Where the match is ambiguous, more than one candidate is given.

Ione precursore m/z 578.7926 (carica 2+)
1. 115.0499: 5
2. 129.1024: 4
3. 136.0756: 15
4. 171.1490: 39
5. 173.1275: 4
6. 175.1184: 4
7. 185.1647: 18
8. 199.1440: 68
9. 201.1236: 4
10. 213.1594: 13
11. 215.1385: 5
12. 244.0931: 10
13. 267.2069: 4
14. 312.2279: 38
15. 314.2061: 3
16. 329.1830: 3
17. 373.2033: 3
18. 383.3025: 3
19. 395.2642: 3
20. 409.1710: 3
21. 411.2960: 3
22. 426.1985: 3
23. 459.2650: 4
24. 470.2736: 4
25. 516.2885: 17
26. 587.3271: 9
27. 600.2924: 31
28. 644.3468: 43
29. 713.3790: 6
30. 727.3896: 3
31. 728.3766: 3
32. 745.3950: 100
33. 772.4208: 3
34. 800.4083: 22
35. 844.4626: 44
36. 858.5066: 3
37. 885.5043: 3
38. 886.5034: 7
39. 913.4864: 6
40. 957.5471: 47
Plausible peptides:
  GGEISIPCQPR 90%
Modifications: none
Monoisotopic mass: 1155.5706 Da
Matched intensity: 14%
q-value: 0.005
Species: Mus musculus
Neutral mass: 1155.571 Da
Assigned peaks: b2 (115.0499), y1 (175.1184), b3 (244.0931), b5-H2O (426.1985), y5 (600.2924), y6 (713.3790), y7 (800.4083), y8 (913.4864)

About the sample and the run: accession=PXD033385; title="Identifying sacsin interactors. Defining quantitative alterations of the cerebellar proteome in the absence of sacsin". The study covers Homo sapiens and Mus musculus. Recorded for this sample: strain: C57BL/6; material: cerebellum; genotype: wild type; extract: whole tissue lysate (8 M urea); method: Orbitrap Exploris 480. The peptides come from proteins digested with trypsin. Fragmentation was carried out by HCD.